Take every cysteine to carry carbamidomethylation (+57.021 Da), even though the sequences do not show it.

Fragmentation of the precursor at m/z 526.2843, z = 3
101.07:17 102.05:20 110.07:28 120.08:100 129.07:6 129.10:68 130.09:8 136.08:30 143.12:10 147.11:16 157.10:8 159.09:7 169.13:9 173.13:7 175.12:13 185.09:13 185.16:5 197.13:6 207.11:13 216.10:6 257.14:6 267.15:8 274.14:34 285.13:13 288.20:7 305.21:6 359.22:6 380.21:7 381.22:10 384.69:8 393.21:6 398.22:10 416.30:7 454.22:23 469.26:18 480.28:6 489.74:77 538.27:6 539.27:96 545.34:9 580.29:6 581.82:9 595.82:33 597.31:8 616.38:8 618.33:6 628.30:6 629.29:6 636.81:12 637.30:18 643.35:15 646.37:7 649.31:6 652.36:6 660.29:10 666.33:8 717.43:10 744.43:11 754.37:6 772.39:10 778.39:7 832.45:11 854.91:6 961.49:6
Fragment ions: b10²⁺ at 539.27; b9²⁺ at 489.74; y3 at 274.14; b11²⁺ at 595.82; imm. H at 110.07; b8²⁺ at 454.22; imm. E at 102.05; imm. Q at 101.07; b12-H2O²⁺ at 643.35; b7 at 778.39; b12²⁺ at 652.36; b5²⁺ at 257.14
Proposed sequence: RAVDAQHEAVILPSA
Confidence: confident, 99%
Modified residues: none | Monoisotopic mass: 1575.8369 Da | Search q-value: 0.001 | Precursor neutral mass: 1575.831 Da | Termini: one end was not made by the enzyme

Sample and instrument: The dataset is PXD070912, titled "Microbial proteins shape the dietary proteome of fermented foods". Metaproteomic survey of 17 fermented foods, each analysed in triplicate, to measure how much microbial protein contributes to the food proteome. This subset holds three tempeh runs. The digesting enzyme was trypsin. MS2 spectra: HCD, acquired on Orbitrap Exploris 480.